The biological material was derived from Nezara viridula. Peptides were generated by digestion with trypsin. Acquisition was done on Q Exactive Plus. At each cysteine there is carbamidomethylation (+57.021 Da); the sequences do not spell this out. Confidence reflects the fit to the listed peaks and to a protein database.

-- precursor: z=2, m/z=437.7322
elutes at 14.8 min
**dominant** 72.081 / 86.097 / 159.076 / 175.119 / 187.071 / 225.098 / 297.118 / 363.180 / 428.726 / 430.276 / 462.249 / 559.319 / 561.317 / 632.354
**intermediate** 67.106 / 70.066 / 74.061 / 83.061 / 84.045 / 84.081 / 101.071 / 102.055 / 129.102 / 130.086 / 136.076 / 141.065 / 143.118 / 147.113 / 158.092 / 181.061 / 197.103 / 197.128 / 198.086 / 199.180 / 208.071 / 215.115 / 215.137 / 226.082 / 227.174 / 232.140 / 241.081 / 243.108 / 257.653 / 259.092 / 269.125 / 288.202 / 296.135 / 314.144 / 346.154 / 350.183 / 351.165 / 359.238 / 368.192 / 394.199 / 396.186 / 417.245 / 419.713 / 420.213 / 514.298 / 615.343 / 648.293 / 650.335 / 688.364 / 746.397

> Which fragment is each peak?
175.119: y1 +R; 232.140: y2 +G; 363.180: y3 +M; 462.249: y4 +V; 561.317: y5 +V; 632.354: y6 +A; 746.397: y7 +N; 243.108: b2 +QN; 314.144: b3 +A; 158.092: y1-NH3; 346.154: y3-NH3; 225.098: b2-H2O; 226.082: b2-NH3; 296.135: b3-H2O; 297.118: b3-NH3; 396.186: b4-NH3; 101.071: a1; 215.115: a2; 428.726: precursor-H2O^2+; 72.081: imm V; 84.045: imm Q-NH3

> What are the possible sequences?
QNAVVMGR
Assignment confidence: 0.99
Runners-up: none

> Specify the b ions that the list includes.
b2 and b3.

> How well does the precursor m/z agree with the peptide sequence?
Referenced to the computed m/z of 437.7318, the error is +0.9 ppm.

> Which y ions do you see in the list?
y1, y2, y3, y4, y5, y6 and y7.